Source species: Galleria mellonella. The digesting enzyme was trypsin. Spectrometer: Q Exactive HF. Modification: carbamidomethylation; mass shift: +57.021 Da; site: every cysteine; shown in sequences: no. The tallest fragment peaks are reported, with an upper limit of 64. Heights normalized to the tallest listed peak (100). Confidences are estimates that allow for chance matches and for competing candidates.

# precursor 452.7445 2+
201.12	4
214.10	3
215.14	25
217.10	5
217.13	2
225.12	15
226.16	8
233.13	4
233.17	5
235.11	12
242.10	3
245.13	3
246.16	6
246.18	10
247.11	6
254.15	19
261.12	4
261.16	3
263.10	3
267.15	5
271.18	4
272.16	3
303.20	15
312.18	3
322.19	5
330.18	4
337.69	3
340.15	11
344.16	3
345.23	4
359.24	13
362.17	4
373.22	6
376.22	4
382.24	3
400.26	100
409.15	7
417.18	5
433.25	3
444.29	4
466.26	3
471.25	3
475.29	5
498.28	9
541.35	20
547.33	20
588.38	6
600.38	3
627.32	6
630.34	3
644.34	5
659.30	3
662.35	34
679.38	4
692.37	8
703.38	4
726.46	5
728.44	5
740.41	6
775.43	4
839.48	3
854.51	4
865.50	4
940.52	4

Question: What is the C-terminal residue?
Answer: Lysine, symbol K.

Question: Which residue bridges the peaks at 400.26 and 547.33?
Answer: It works out to 147.07, which fits phenylalanine (F) (residue mass 147.07).

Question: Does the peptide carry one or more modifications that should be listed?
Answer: No modifications to list.

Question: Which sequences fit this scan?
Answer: ELDFPGVK (confident, 99%)

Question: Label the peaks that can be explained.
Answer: 215.14: a2, 217.13: internal-FP-CO, 225.12: b2-H2O, 235.11: internal-DF-CO, 245.13: internal-FP, 246.18: y2, 254.15: internal-PGV, 263.10: internal-DF, 303.20: y3, 340.15: b3-H2O, 382.24: y4-H2O, 400.26: y4, 417.18: internal-DFPG, 547.33: y5, 644.34: y6-H2O, 659.30: b6, 662.35: y6, 775.43: y7

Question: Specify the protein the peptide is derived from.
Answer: Basic juvenile hormone-suppressible protein 1 (LOC113509921, A0A6J1WF64), residues 459 to 466.

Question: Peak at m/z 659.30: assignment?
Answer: m/z 659.30 is due to b6, that is, the first 6 residues (ELDFPG), charge 1+.

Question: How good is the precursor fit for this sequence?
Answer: Error in ppm: +4.7 (calculated m/z 452.7424).

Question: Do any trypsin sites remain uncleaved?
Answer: Missed cleavages: none.